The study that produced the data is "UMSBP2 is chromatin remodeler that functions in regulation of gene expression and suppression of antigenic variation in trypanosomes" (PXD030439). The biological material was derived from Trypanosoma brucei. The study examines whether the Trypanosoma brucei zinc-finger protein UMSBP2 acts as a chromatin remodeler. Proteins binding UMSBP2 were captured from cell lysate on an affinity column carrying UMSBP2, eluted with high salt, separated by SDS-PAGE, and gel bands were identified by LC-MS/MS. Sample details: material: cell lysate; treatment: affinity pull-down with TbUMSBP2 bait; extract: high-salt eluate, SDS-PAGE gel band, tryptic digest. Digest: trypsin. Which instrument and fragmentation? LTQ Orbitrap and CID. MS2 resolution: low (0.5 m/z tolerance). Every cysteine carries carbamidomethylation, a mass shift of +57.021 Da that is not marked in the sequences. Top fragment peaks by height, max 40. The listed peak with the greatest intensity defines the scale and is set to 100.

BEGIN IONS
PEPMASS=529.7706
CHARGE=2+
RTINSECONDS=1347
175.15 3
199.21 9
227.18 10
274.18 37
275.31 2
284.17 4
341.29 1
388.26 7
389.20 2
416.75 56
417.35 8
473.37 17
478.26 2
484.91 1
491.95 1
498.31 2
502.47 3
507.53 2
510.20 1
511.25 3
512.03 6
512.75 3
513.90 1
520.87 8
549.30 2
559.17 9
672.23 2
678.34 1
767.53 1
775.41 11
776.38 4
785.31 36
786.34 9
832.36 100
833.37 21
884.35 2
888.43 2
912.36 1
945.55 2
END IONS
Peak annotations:
y1: 175.15
y2: 274.18
y4: 549.30
y6: 775.41
y6++: 388.26
y7: 832.36
y7++: 416.75
y8++: 473.37
b2: 227.18
b3: 284.17
b7: 785.31
a2: 199.21
precursor-H2O++: 520.87
y6 M+1: 776.38
b7 M+1: 786.34
y7 M+1: 833.37
Putative IDs: {"ILGPECDVR": "99%"}
Molecular formula: C44H75N13O15S
Matched intensity: 85%
Bonds covered: 6 of 8
Observed mass: 1057.527 Da
Order not shown by the fragments: P4-E5, C6-D7